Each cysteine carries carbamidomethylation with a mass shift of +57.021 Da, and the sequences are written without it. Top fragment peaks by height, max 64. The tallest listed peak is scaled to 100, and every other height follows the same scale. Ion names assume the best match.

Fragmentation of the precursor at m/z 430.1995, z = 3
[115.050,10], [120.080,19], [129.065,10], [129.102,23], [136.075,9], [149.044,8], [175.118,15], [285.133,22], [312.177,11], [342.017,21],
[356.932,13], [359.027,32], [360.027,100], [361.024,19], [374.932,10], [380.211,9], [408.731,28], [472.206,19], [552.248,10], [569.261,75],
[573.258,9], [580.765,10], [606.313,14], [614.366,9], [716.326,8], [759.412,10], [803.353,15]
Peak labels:
m/z 120.080: imm F
m/z 129.065: b2+
m/z 175.118: y1+
m/z 285.133: y4++
m/z 312.177: y2+
m/z 472.206: y3+
m/z 569.261: y4+
m/z 573.258: b5+
m/z 580.765: y8++
m/z 716.326: y5+
m/z 803.353: y6+
Peptide candidates:
#1 AGDK(gg)SFPCHR	99%
PTMs: a diglycine remnant of ubiquitin on K4
Chemical formula: C53H81N19O17S
Calculated mass: 1287.5779 Da
Matched intensity: 39%
Cleavages seen: 7 of 9
Protein: Kelch-like protein 41 (Klhl41, A2AUC9)
Residues: 39-48

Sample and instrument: The analysed material came from Mus musculus. Sample conditions: material: tibialis anterior muscle (pooled); extract: diGly (K-ε-GG) ubiquitin remnant peptide enrichment. The protease here was trypsin. Setup: Orbitrap Fusion Lumos, HCD.